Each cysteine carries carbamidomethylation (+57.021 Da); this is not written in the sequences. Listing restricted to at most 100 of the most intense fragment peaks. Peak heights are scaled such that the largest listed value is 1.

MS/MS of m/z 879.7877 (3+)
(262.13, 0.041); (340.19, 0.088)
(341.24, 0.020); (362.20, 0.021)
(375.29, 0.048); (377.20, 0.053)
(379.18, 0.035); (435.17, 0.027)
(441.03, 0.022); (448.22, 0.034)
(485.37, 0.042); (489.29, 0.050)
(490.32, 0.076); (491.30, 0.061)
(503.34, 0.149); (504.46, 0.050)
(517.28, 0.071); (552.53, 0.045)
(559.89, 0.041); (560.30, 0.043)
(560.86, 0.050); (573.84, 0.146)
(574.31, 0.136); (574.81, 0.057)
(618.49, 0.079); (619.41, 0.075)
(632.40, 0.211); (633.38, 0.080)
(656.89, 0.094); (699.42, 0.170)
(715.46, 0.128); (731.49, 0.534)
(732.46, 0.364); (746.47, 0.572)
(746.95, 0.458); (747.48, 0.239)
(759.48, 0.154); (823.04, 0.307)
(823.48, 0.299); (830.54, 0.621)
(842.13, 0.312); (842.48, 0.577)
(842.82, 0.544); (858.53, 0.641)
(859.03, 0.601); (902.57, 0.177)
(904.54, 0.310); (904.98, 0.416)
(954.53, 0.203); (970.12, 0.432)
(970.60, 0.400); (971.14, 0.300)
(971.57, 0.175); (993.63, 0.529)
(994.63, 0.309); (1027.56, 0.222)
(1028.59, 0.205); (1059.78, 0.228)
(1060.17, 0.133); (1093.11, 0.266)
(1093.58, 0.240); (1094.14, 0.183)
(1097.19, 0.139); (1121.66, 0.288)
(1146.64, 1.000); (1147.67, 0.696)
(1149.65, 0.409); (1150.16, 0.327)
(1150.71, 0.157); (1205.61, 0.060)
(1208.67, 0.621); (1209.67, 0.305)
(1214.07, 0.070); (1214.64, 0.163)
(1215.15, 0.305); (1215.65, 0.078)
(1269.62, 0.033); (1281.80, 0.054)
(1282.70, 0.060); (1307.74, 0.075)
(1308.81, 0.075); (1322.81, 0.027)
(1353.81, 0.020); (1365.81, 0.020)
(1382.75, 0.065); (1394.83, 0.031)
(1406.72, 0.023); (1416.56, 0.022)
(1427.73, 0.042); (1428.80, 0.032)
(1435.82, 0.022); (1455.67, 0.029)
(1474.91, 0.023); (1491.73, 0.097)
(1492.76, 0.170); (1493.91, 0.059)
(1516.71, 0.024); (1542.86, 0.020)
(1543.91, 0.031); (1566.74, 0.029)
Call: LPELMDRPGHPSVSQYVVEQISR, highly likely
Modifications: none; Theoretical neutral mass: 2636.3381 Da; Order not shown by the fragments: P2-E3, R7-H10, S22-R23
Ions assigned:
1146.64: b10
1147.67: b10 13C
830.54: y7
1208.67: y10
842.48: y22³⁺
746.47: y13²⁺
731.49: y6
993.63: y8
970.12: y17²⁺
1149.65: y20²⁺
904.54: b16²⁺
994.63: y8 13C
823.04: b15²⁺
1209.67: y10 13C
1121.66: y9
1093.11: y19²⁺
1027.56: y18²⁺
632.40: y5
699.42: b6
503.34: y4
573.84: b10²⁺
715.46: b13²⁺
1491.73: y13
656.89: b12-H2O²⁺
340.19: b3
633.38: y5 13C
1307.74: y11
1308.81: y11 13C
504.46: y4 13C
375.29: y3
485.37: y4-H2O
262.13: y2
1394.83: y12
1516.71: b14

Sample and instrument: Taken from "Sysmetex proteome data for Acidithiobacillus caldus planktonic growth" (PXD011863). The material is from Acidithiobacillus caldus. Recorded for this sample: material: planktonic cells. Cleavage enzyme: trypsin. MS used: LTQ Orbitrap Elite. Fragment m/z values are accurate only to about 0.5.